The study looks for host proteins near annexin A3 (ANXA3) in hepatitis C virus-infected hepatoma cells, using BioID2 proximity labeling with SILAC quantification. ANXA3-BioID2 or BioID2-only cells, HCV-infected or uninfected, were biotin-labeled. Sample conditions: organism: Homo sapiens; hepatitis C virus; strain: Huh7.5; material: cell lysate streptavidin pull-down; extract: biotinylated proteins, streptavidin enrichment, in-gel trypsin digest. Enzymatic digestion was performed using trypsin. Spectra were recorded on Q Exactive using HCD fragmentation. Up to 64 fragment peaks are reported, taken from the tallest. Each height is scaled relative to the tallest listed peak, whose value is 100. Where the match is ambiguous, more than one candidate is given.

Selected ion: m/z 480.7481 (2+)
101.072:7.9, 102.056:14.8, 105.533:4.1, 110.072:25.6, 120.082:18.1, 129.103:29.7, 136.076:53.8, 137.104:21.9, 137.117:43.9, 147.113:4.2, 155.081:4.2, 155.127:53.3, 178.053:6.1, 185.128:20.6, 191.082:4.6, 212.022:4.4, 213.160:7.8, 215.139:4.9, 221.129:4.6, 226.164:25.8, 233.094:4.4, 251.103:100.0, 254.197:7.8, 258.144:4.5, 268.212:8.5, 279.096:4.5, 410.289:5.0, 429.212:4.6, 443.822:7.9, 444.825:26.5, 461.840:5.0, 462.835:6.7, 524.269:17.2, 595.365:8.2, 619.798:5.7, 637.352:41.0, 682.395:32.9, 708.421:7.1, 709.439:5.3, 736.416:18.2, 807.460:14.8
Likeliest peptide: DYSGQGVVK[Label:13C(6)15N(2)]
How sure: confident
Chemical formula: C35[13C]6H65N9[15N]2O15
Mass error: +1.3 ppm
Backbone bonds with an ion: 5 of 8
Source protein: WD repeat-containing protein 1 (WDR1, O75083)
Location: 397-405
Fragment matches: Imm-Q 101.072; Imm-Y 136.076; y_1-18 137.117; y_1 155.127; a_2 251.103; y_2 254.197; b_2 279.096; y_4 410.289; y_6 595.365; y_7 682.395